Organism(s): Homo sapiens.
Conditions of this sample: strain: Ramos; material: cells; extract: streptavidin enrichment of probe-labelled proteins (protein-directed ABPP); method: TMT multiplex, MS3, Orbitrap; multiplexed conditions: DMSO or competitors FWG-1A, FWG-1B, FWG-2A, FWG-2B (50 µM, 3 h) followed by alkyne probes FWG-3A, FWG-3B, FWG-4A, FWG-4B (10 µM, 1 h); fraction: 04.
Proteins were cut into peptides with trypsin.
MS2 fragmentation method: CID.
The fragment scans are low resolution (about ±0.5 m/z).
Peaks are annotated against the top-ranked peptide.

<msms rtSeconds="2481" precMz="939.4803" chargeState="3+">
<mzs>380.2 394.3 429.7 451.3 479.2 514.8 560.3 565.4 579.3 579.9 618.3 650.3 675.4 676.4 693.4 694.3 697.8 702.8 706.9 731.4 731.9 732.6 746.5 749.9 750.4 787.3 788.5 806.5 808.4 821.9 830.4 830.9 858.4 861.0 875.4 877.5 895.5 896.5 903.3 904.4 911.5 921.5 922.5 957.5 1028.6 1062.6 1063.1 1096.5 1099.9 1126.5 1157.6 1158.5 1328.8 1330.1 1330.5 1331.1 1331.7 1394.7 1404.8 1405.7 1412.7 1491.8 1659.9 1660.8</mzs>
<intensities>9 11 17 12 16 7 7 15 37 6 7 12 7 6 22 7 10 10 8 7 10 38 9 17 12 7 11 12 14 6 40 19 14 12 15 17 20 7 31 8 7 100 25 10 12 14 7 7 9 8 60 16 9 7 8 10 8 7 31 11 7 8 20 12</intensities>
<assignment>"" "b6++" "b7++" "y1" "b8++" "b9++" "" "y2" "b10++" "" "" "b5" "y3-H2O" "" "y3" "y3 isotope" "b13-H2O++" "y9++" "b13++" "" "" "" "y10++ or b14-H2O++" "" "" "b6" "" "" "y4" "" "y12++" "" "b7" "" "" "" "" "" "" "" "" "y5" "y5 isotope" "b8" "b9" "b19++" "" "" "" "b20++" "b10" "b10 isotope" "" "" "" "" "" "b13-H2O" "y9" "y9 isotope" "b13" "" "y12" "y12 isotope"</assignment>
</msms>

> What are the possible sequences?
[+304.2071]-SGGSGHAVAEPASPEQELDQNK[+304.2071]
Chance of being right: 0.99
Other possibilities: none

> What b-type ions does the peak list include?
b5, b6, b7, b8, b9, b10, b13, b19 and b20.

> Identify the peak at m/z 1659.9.
m/z 1659.9 is y12: the last 12 residues (PASPEQELDQNK), charge 1+.

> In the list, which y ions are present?
y1, y2, y3, y4, y5, y9 and y12.

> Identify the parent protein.
Proliferation marker protein Ki-67 (MKI67, P46013), residues 296 to 317.